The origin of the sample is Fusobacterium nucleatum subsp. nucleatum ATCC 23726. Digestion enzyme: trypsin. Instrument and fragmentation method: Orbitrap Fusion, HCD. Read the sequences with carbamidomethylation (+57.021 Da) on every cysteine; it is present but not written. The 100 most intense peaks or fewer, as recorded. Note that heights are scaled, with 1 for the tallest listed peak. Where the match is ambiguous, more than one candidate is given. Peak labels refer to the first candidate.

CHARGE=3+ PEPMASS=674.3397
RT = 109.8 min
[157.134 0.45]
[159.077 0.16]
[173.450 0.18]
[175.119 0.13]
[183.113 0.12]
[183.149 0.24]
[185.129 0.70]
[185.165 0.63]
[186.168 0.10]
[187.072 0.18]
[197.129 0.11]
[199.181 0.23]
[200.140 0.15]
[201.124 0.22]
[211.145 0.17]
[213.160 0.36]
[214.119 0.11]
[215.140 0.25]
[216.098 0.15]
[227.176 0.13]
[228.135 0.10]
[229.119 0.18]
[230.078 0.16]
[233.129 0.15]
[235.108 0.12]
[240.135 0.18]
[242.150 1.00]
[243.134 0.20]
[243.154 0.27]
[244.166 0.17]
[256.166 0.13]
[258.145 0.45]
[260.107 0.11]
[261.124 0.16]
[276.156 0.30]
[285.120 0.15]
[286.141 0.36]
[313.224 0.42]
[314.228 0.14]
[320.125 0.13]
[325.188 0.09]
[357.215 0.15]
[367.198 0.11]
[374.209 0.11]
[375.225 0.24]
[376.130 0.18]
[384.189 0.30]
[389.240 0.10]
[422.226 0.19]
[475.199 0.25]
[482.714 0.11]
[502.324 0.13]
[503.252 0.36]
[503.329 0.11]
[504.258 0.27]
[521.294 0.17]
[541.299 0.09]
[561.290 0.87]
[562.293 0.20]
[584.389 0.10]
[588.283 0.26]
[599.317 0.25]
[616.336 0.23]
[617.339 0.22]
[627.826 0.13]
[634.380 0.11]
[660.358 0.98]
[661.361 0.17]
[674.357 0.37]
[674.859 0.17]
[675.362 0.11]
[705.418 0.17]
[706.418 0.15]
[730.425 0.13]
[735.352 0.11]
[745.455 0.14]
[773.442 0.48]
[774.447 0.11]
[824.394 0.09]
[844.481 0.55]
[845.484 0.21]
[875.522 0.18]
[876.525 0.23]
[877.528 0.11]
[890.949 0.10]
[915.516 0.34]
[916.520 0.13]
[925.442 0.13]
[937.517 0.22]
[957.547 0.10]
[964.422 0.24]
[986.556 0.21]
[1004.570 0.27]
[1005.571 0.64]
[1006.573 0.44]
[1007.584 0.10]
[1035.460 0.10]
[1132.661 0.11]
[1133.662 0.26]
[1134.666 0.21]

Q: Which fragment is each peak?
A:
214.119  int. AAA
216.098  b2
230.078  int. GDG
256.166  int. AAI
258.145  y2-H2O
276.156  y2
286.141  int. VGE
320.125  int. FGD
357.215  y3-H2O
375.225  y3
376.130  b3
475.199  b4
561.290  y5
562.293  y5 iso1
588.283  b5
660.358  y6
661.361  y6 iso1
735.352  b6
773.442  y7
774.447  y7 iso1
844.481  y8
845.484  y8 iso1
915.516  y9
916.520  y9 iso1
964.422  b9
986.556  y10
1035.460  b10

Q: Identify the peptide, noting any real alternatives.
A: NTCVLFGDGAAAAIVGEVEK (near certain)
Likely also present: IAGVPYLEILEK, 2+, precursor 672.89. Ions: b2 185.129, b3 242.150, y3 389.240, y4 502.324, y8 1004.570